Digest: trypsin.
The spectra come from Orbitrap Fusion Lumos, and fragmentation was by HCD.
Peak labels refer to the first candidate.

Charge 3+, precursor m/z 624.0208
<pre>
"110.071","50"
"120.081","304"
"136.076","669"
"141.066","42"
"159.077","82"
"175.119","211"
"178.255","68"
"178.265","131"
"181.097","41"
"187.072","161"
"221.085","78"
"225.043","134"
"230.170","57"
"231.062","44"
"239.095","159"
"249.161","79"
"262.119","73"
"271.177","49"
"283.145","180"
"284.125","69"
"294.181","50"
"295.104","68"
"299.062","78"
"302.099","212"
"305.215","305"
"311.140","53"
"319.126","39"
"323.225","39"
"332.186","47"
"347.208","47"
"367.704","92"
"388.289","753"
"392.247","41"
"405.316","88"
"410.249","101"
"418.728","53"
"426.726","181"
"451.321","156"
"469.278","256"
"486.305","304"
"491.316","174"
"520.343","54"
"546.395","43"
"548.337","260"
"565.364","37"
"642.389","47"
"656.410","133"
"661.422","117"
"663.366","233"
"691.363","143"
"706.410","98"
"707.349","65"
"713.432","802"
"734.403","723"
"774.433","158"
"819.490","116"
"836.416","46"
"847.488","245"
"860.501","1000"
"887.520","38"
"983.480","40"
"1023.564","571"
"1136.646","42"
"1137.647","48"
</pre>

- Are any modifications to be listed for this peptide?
  Yes. What should be reported: a TMTpro tag on K4.

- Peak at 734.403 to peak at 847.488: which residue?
  It works out to 113.085, which fits leucine or isoleucine (L/I) (residue mass 113.084).

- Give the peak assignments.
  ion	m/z
y1	175.12
y4	486.31
y6	656.41
y7	713.43
y8	860.50
y9	1023.56
y10	1136.65
b2	187.07
b3	302.10
b4	734.40
b4 2+	367.70
b5	847.49
y2-NH3	271.18
y4-NH3	469.28
a2	159.08
a4	706.41
a5	819.49
internal-DD	231.06
internal-FGG	262.12
internal-YF-CO	283.15
internal-YF	311.14
internal-DK(+304.21)-CO	520.34
internal-K(+304.21)I	546.40
internal-DK(+304.21)	548.34
internal-DK(+304.21)I	661.42
internal-DDK(+304.21)	663.37
immonium F	120.08
immonium Y	136.08
cleaved tag	305.22
y10 iso1	1137.65

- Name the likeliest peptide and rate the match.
  ADDK(+304.21)IYFGGLPTLR
Chance of being right: 99%
Alternatives: none found

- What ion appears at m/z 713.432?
  mz=713.432; ion=y7; description=the last 7 residues (GGLPTLR), charge 1+

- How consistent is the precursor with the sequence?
  A theoretical m/z of 624.0180 puts the error at +4.5 ppm.

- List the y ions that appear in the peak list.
  y1, y4, y6, y7, y8, y9 and y10.